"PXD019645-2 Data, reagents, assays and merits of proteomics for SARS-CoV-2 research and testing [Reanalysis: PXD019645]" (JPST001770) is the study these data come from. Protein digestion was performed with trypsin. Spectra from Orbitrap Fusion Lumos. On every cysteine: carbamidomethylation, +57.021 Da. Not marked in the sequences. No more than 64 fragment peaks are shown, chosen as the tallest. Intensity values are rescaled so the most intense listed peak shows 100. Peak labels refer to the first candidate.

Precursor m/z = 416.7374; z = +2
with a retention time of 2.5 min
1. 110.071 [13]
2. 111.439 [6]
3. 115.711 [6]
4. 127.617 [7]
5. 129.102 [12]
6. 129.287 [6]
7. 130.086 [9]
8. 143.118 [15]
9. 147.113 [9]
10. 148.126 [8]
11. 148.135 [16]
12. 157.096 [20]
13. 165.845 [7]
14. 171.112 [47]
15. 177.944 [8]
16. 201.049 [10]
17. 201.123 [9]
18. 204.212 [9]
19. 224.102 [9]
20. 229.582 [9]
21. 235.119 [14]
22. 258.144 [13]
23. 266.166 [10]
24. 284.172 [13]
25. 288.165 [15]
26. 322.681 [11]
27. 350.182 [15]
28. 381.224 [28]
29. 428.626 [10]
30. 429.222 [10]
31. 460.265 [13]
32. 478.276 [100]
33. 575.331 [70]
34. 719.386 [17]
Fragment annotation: {"y1": 147.113, "y2": 284.172, "y3": 381.224, "y4": 478.276, "y5": 575.331, "y5++": 288.165, "y7": 719.386, "b2": 171.112, "b3": 258.144, "y1-H2O": 129.102, "y1-NH3": 130.086, "y4-H2O": 460.265, "y6-H2O++": 322.681, "a2": 143.118, "int. PH": 235.119, "int. PPPH": 429.222, "imm. H": 110.071}
Assignment: LGSPPPHK
Estimated probability: 0.99
Other candidates: none found
PTMs: none; Formula: C38H61N11O10; Mass error: -0.0 ppm; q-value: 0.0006; Observed mass: 831.460 Da